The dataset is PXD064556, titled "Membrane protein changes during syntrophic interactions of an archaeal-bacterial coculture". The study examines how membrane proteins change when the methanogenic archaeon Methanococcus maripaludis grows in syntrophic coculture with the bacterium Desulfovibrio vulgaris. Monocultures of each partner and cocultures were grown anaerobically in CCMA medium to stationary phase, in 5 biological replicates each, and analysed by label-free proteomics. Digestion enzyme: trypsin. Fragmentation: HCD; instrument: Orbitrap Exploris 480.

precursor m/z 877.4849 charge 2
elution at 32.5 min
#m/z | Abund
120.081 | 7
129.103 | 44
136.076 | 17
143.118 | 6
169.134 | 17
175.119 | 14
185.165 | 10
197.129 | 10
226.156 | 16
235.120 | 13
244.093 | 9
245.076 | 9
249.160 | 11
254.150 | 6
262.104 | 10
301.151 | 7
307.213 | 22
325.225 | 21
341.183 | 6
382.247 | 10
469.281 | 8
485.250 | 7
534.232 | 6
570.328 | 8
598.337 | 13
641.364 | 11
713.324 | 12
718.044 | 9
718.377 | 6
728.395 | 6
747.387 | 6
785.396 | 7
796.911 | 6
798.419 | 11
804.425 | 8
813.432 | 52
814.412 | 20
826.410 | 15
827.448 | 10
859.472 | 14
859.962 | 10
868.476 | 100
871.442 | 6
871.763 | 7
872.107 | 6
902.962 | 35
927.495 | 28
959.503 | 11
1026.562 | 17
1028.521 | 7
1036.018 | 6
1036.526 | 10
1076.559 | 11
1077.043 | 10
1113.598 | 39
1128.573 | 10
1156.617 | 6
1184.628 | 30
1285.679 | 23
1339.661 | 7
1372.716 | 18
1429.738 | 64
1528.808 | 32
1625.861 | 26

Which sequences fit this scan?
KPVGSTASVISELYFR
Confidence in the match: secure

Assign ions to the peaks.
120.081 -> imm. F; 136.076 -> imm. Y; 169.134 -> internal PV-CO; 175.119 -> y1; 197.129 -> internal PV; 226.156 -> b2; 254.150 -> internal PVG; 307.213 -> b3-H2O; 325.225 -> b3; 341.183 -> internal PVGS; 382.247 -> b4; 469.281 -> b5; 485.250 -> y3; 570.328 -> b6; 598.337 -> y4; 641.364 -> b7; 728.395 -> b8; 804.425 -> y15-H2O²⁺; 813.432 -> y15²⁺; 814.412 -> y6; 868.476 -> p-H2O²⁺; 927.495 -> y7; 1026.562 -> y8; 1113.598 -> y9; 1156.617 -> b12; 1184.628 -> y10; 1285.679 -> y11; 1372.716 -> y12; 1429.738 -> y13; 1528.808 -> y14; 1625.861 -> y15

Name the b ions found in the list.
b2, b3, b4, b5, b6, b7, b8 and b12.

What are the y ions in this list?
y1, y3, y4, y6, y7, y8, y9, y10, y11, y12, y13, y14 and y15.

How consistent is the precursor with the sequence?
The theoretical value, m/z 877.4778, yields a relative error of +8.1 ppm.